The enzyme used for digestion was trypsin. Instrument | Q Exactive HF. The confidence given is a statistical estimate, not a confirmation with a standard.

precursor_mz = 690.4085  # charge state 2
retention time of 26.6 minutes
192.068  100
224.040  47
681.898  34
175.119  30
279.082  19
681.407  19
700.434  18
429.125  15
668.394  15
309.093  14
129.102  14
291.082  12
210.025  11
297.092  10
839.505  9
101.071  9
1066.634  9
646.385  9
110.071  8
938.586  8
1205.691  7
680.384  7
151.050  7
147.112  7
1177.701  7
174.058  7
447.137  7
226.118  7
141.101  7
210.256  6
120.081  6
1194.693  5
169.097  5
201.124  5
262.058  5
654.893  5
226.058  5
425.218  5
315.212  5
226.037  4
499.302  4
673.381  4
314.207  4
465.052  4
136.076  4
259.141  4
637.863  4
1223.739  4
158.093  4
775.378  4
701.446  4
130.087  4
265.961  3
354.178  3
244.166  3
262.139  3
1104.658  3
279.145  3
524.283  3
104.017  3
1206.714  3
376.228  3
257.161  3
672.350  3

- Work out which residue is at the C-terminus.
  Arginine (R).

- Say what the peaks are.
  101.071 imm(Q)
141.101 a2
158.093 y1-17
169.097 b2
175.119 y1
259.141 y2-17
279.145 b3-18
354.178 int PQQ
425.218 b4
524.283 b5
646.385 y11-17^2+
654.893 y11^2+
680.384 b6
681.407 precursor-18^2+
681.898 precursor-17^2+
700.434 y6
839.505 y7-17
938.586 y8-17
1066.634 y9-17
1104.658 b10
1177.701 a11
1194.693 y10-17
1205.691 b11

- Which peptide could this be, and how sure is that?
  APQQVRPLTLTR
Estimated probability: 0.99

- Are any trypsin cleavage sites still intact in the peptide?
  The peptide contains none.

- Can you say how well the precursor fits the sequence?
  The m/z should be 690.4095 in theory, so the error is -1.5 ppm.

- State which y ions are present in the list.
  y1, y6 and y11.

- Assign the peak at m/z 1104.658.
  The annotation at m/z 1104.658 is b10, which stands for the first 10 residues (APQQVRPLTL), charge 1+.